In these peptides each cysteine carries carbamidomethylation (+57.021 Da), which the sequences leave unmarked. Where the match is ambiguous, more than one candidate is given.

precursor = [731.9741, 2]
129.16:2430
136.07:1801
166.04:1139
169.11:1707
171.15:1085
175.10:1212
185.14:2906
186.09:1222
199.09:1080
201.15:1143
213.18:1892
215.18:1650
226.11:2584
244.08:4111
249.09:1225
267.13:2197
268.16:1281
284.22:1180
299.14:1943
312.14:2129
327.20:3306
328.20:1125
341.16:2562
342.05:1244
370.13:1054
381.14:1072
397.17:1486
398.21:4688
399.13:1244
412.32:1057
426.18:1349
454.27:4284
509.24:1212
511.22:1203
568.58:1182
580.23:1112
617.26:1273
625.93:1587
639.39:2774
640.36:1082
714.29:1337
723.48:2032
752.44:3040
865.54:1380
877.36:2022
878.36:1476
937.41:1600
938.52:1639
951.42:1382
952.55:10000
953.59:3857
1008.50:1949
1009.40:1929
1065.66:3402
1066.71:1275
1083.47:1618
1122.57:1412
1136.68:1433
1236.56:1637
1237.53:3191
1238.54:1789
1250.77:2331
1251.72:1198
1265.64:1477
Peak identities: y2 +PK (244.08) | y4 +PL (454.27) | y6 +GK (639.39) | y7 +L (752.44) | y8 +I (865.54) | y9 +S (952.55) | y10 +I (1065.66) | y11 +A (1136.68) | y12 +N (1250.77) | y12(2+) (625.93) | b2 +VL (213.18) | b3 +N (327.20) | b4 +A (398.21) | b5 +I (511.22) | y1-18 (129.16) | y2-18 (226.11) | b4-17 (381.14) | b6-18 (580.23) | a2 (185.14) | a3 (299.14) | a4 (370.13) | b4 iso1 (399.13) | y6 iso1 (640.36) | y9 iso1 (953.59) | y10 iso1 (1066.71) | y12 iso1 (1251.72)
First choice: VLNAISILGKPLPK (99%)
Modified residues: none
Monoisotopic mass: 1461.9283 Da
Mass error: +3.7 ppm
Share of listed intensity explained: 53%
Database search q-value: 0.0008
Protein: Titin (TTN, Q8WZ42)
Protein's organism: Homo sapiens
Observed mass: 1461.934 Da
Specificity: one end was not made by the enzyme
Residues whose order the peaks leave open: V1-L2, G9-K10, P11-L12, P13-K14

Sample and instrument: Species: Homo sapiens. The sample: material: skeletal muscle biopsy; clinical group: healthy (no neuromuscular disorder); extract: whole tissue protein lysate, tryptic digest. The proteins had been digested by trypsin. Measured on Orbitrap Fusion Lumos (HCD). Fragment masses are of low resolution, good to about 0.5 m/z.